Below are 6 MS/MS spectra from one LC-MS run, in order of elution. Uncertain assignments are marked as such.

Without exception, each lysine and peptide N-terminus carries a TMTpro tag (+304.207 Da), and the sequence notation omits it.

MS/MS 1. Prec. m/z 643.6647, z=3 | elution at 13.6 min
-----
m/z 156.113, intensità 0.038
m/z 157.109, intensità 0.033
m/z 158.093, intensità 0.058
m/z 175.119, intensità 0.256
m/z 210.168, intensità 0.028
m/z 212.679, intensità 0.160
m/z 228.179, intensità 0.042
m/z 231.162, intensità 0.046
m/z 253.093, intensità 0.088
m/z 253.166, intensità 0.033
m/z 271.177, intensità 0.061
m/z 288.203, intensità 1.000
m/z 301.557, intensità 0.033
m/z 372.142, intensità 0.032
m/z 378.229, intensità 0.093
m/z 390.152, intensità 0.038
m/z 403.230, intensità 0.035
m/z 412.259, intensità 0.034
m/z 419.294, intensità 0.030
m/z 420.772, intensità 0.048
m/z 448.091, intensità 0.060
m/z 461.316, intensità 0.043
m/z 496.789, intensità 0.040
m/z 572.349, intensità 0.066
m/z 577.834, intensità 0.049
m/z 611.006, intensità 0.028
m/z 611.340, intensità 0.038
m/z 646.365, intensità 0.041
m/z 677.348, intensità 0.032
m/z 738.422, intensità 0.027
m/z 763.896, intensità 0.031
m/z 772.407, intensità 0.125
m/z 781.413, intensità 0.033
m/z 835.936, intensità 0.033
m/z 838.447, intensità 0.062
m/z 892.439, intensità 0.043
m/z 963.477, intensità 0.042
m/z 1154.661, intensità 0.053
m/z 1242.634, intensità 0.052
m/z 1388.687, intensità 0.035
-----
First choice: RQPS[Phospho]IASQHHDIR
Conf.: 99%
Modifications: phosphorylation on S4
Calculated monoisotopic mass: 1927.9702 Da
Intensity explained: 74%
Bonds covered: 7 of 12
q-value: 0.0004
Protein: ATPase, Ca++ transporting, plasma membrane 1 (Atp2b1, A0A1W2P772)
Species: Mus musculus
Marked peaks:
ion	m/z
y1-18	157.109
y1-17	158.093
y1	175.119
b1^2+	231.162
HD internal	253.093
y2-17	271.177
y2	288.203
b4-98^2+	378.229
HHD internal	390.152
y3	403.230
b1	461.316
b2-17	572.349
b8-98^2+	577.834
prec-98^3+	611.006
prec-98^3+ M+1	611.340
b9-98^2+	646.365
y5	677.348
b11-98^2+	772.407
y7	892.439
y8	963.477
b8-98	1154.661
y11-98	1242.634

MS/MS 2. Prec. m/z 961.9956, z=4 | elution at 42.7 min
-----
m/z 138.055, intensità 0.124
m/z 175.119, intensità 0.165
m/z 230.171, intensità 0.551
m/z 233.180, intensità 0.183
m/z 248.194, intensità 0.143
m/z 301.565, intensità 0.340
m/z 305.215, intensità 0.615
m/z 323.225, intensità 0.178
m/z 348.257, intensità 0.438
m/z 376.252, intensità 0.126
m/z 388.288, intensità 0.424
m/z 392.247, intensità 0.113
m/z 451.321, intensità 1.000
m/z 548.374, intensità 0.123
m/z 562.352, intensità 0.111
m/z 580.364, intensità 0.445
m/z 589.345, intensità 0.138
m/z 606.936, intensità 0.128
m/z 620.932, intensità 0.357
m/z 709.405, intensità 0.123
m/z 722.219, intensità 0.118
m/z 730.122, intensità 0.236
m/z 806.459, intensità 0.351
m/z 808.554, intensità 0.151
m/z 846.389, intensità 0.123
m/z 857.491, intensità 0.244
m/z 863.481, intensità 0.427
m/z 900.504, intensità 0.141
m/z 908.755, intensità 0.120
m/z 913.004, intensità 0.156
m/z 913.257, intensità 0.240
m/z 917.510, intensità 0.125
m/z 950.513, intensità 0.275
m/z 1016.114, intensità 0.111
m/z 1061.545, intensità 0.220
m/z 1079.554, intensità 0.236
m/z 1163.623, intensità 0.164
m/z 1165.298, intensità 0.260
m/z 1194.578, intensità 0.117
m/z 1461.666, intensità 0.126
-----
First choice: AKKPES[Phospho]S[Phospho]KDSSEDESGPEEK
Conf.: 15%
Runners-up: AKKPES[Phospho]SKDS[Phospho]SEDESGPEEK [15%]; AKKPESS[Phospho]KDS[Phospho]SEDESGPEEK [15%]; AKKPES[Phospho]SKDSS[Phospho]EDESGPEEK [15%]; something unlisted [40%]
Positional isomers that this scan does not fully resolve.
Marked peaks (best match):
ion	m/z
cleaved tag	305.215
a1	348.257
b1	376.252
y1	451.321
y2-18	562.352
y2	580.364
b3^2+	620.932
y3	709.405
y4	806.459
b2	808.554
y5	863.481
y6	950.513
y7-18	1061.545
y7	1079.554
y8	1194.578

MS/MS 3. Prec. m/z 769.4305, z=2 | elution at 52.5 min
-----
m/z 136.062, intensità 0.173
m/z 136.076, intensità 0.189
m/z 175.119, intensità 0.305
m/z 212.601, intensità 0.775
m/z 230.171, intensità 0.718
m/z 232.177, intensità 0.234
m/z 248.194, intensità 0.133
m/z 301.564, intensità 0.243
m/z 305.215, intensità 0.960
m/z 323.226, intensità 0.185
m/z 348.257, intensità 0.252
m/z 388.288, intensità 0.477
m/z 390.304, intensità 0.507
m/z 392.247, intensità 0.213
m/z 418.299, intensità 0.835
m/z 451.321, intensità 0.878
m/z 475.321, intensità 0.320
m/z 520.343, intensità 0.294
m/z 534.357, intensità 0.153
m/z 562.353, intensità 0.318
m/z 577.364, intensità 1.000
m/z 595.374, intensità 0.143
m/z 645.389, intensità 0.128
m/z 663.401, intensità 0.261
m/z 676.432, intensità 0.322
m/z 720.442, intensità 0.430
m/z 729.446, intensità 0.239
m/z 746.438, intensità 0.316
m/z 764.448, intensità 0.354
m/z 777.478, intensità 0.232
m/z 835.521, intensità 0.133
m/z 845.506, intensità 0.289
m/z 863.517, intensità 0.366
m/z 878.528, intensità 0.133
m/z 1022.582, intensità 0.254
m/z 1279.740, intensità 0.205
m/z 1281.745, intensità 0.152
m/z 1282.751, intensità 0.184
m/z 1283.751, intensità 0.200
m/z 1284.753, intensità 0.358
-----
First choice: LGSTTVGS[Phospho]K
Conf.: 99%
Modifications: phosphorylation on S8
Calculated monoisotopic mass: 1536.8410 Da
Intensity explained: 61%
Bonds covered: 7 of 8
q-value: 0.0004
Protein: Serine/threonine-protein kinase MARK1 (Mark1, Q8VHJ5)
Species: Mus musculus
Marked peaks:
ion	m/z
cleaved tag	305.215
a1	390.304
b1	418.299
y1	451.321
b2	475.321
y2-98	520.343
a3	534.357
b3	562.353
y3-98	577.364
b4-18	645.389
b4	663.401
y4-98	676.432
prec-98^2+	720.442
b5-18	746.438
b5	764.448
y5-98	777.478
a6	835.521
b6-18	845.506
b6	863.517
y6-98	878.528
y8-98	1022.582

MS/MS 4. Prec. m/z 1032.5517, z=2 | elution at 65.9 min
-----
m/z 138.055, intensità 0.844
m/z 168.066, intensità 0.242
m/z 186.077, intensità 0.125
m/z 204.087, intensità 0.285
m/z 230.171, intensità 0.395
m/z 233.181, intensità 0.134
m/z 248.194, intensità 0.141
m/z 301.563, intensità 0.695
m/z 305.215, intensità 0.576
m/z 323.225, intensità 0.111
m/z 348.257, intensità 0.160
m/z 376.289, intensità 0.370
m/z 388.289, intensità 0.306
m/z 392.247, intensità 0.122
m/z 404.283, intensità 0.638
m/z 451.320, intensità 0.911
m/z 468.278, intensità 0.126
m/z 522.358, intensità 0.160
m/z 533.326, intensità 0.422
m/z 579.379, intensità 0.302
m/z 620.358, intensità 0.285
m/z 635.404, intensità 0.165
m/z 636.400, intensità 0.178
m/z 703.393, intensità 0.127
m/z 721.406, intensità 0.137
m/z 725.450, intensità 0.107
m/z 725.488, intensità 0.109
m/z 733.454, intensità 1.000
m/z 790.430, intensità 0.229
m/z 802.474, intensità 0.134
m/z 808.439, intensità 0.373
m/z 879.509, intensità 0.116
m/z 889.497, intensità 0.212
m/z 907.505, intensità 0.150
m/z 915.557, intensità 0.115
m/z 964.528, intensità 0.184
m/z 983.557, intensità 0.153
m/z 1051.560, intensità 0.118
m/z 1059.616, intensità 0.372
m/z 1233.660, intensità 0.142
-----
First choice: VESTSVGSIS[Phospho]PGGAK
Conf.: 99%
Modifications: phosphorylation on S10
Calculated monoisotopic mass: 2063.0797 Da
Intensity explained: 65%
Bonds covered: 13 of 14
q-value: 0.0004
Protein: Band 4.1-like protein 3 (Epb41l3, Q9WV92)
Species: Mus musculus
Marked peaks:
ion	m/z
cleaved tag	305.215
a1	376.289
b1	404.283
y1	451.320
y2	522.358
b2	533.326
y3	579.379
b3	620.358
y4	636.400
b4-18	703.393
b4	721.406
y5	733.454
b5-18	790.430
y6-98	802.474
b5	808.439
a6	879.509
b6-18	889.497
b6	907.505
y7-98	915.557
b7	964.528
prec-98^2+	983.557
b8	1051.560
y9-98	1059.616
b10-98	1233.660

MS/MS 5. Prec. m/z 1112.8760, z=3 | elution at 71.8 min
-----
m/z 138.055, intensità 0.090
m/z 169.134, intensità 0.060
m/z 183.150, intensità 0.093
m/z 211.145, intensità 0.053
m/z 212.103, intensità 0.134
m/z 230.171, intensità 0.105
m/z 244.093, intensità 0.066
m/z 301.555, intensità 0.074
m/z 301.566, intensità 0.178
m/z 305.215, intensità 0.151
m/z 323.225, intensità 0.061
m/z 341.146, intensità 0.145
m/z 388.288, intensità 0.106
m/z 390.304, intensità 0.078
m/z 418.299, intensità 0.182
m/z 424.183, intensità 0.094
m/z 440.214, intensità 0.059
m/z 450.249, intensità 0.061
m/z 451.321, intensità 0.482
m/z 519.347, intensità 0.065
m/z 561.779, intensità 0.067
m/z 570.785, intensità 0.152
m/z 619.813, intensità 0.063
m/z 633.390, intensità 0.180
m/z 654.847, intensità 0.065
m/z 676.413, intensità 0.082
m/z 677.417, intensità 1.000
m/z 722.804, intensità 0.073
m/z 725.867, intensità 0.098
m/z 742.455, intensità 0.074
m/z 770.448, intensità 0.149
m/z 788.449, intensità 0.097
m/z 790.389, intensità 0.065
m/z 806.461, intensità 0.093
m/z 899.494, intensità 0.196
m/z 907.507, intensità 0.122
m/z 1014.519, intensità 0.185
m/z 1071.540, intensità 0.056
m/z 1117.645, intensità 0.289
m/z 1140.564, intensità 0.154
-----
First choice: ITNHEDGS[Phospho]PVNEPNETTPLTEPEK
Conf.: 99%
Modifications: phosphorylation on S8
Calculated monoisotopic mass: 3335.6056 Da
Intensity explained: 80%
Bonds covered: 12 of 23
Protein: Neural cell adhesion molecule 2 (Ncam2, O35136)
Species: Mus musculus
Marked peaks:
ion	m/z
PL-28 internal	183.150
PL internal	211.145
PN internal	212.103
NE internal	244.093
cleaved tag	305.215
NEP internal	341.146
a1	390.304
b1	418.299
PVNE internal	440.214
b5^2+	450.249
y1	451.321
b2	519.347
b8-98^2+	570.785
b3	633.390
y3	677.417
b11-98^2+	725.867
a4	742.455
b4	770.448
y4-18	788.449
b12-98^2+	790.389
y4	806.461
b5	899.494
y5	907.507
b6	1014.519
b7	1071.540
y7	1117.645
b8-98	1140.564

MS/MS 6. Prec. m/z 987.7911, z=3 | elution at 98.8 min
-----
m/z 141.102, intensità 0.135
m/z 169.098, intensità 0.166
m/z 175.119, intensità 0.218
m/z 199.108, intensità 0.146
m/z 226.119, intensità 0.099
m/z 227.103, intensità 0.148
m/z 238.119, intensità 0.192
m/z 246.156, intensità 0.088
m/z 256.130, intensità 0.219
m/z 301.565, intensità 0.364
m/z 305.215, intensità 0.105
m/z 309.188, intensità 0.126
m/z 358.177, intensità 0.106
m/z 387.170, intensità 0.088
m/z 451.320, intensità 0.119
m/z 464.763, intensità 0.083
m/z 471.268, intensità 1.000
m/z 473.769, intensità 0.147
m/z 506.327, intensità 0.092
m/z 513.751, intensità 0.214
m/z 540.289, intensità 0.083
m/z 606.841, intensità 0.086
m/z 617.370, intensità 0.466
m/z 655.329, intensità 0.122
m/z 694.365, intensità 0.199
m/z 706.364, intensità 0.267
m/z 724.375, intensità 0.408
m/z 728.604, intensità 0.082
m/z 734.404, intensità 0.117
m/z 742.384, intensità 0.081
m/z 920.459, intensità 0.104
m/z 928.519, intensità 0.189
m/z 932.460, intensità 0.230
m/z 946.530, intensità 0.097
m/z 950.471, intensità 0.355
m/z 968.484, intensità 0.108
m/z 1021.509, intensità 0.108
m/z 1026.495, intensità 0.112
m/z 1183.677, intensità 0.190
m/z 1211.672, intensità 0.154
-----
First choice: SRS[Phospho]PVDSPVPASMFAPEPSS[Phospho]PGAAR
Conf.: 75%
Runners-up: S[Phospho]RSPVDSPVPASMFAPEPSS[Phospho]PGAAR [10%]; something unlisted [15%]
Positional isomers that this scan does not fully resolve.
Protein: GTP-binding protein 1 (Gtpbp1, O08582)
Species: Mus musculus
Marked peaks (best match):
ion	m/z
PA-28 internal	141.102
PA internal	169.098
y1	175.119
PE-28 internal	199.108
PGA internal	226.119
PE internal	227.103
PAS-18 internal	238.119
y2	246.156
PAS internal	256.130
cleaved tag	305.215
b3-98^2+	309.188
b3^2+	358.177
PASM internal	387.170
b6-98^2+	464.763
y5	471.268
b6^2+	513.751
y6-98	540.289
b3-98	617.370
b9^2+	655.329
y8-98	724.375
b6-98	928.519
y10-98	950.471
y11-98	1021.509
b6	1026.495
b9-98	1211.672

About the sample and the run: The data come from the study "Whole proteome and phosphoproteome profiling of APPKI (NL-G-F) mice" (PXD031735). The specimen is from Mus musculus. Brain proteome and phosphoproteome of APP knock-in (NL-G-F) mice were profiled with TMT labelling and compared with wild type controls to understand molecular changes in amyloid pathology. The sample: material: brain. Digestion was done with trypsin. For these measurements the instrument was Q Exactive HF and fragmentation was done by HCD.